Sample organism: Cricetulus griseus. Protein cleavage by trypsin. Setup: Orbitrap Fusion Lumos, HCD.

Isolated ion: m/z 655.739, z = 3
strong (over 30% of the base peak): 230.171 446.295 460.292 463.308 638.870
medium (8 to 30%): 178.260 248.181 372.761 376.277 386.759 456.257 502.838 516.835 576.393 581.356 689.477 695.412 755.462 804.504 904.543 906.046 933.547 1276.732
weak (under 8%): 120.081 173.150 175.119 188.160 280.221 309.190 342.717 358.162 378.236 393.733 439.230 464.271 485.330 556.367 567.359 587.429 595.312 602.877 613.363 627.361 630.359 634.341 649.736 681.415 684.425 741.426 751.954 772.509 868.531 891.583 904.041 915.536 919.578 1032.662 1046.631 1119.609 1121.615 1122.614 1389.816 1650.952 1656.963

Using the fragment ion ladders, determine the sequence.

Precursor m/z = 655.739, charge = 3+, neutral mass = 1964.195 Da.

y series | from C-terminus | start H2O + H+ (19.018):
y1 376.277: +357.259 = K(+229.16)
y2 463.308: +87.031 = S
y3 576.393: +113.085 = L/I
y4 689.477: +113.084 = L/I
y5 804.504: +115.027 = D
y6 933.547: +129.043 = E
y7 1046.631: +113.084 = L/I
Step from the final y ion to the whole peptide (MH+): 918.57 = an unread stretch

Beginning at a proton (1.007), read the b ions from the N-terminus:
b1 587.429: +586.422 = K(+229.16) with the terminal +229.16
b3 772.509: +185.080 = possibly A + N, or G + Q (order not shown)
b4 919.578: +147.069 = F
b5 1032.662: +113.084 = L/I
b7 1276.732: +244.070 = possibly D + E, or M(+15.99) + P (order not shown)
b8 1389.816: +113.084 = L/I
Beyond the last b ion, up to the whole peptide (MH+, less water): 557.38 = an unread stretch

Result: [TMT6plex]-K[TMT6plex](185.080 Da)FLEDLLSK[TMT6plex], incomplete where a mass is shown. I and L are not distinguished.

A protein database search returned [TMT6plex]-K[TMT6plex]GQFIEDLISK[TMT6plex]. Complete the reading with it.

The gap of 185.080 is GQ, calculated 185.080.
Whole peptide: calculated 1964.191 Da, measured 1964.195.

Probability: 99%
Fragment annotation: y1 = 376.277, y2 = 463.308, y3 = 576.393, y4 = 689.477, y5 = 804.504, y6 = 933.547, y7 = 1046.631, b1 = 587.429, b3 = 772.509, b3(2+) = 386.759, b4 = 919.578, b4(2+) = 460.292, b5 = 1032.662, b5(2+) = 516.835, b6(2+) = 581.356, b7 = 1276.732, b7(2+) = 638.870, b8 = 1389.816, b8(2+) = 695.412, b9(2+) = 751.954, y6-18 = 915.536, b7-17(2+) = 630.359, a4 = 891.583, prec-18(3+) = 649.736, internal IED = 358.162, imm F = 120.081, cleaved tag = 230.171